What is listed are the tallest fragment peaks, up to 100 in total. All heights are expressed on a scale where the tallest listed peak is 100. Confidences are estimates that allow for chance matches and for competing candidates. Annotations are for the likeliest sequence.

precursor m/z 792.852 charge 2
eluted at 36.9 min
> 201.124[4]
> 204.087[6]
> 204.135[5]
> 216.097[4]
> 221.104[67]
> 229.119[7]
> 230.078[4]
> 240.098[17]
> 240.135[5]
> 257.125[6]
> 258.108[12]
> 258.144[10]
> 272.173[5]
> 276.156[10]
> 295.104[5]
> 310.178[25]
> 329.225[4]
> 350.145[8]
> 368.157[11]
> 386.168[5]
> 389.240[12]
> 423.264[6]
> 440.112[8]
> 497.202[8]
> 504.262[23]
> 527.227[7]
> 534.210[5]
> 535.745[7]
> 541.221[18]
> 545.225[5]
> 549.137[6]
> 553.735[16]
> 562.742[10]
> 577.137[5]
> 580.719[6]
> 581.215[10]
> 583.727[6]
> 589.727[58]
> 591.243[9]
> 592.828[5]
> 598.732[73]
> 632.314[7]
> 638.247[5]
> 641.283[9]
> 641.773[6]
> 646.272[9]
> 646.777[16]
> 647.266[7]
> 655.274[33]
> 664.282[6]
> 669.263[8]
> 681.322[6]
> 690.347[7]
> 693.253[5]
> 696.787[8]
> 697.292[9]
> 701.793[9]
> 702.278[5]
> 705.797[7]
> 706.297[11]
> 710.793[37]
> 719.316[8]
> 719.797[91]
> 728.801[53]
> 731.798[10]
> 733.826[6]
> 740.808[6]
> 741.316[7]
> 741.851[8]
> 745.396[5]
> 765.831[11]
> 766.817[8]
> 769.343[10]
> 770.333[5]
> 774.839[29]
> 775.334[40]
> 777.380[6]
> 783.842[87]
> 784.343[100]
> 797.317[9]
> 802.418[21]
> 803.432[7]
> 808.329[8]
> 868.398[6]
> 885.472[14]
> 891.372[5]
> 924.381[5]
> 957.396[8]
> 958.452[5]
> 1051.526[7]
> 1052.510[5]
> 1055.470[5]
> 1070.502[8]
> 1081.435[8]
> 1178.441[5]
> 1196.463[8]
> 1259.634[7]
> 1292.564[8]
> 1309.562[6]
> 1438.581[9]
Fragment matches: no assignments
Best match: no reliable match
Measured neutral mass: 1583.689 Da

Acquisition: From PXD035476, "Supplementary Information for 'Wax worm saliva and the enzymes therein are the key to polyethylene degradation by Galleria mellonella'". Taxonomy: Galleria mellonella. Saliva diluted in Tris-Cl/NaCl/DTT/glycerol buffer; tryptic peptides separated on Easy-nLC 1000 with PepMap C18 (15 cm), 60 min gradient; Q Exactive HF, data-dependent top-15 HCD, positive mode; Sequest/Proteome Discoverer search. Sample conditions: material: saliva; time: larva; medium: beeswax. Peptides were produced with trypsin as the protease. Acquired on Q Exactive HF.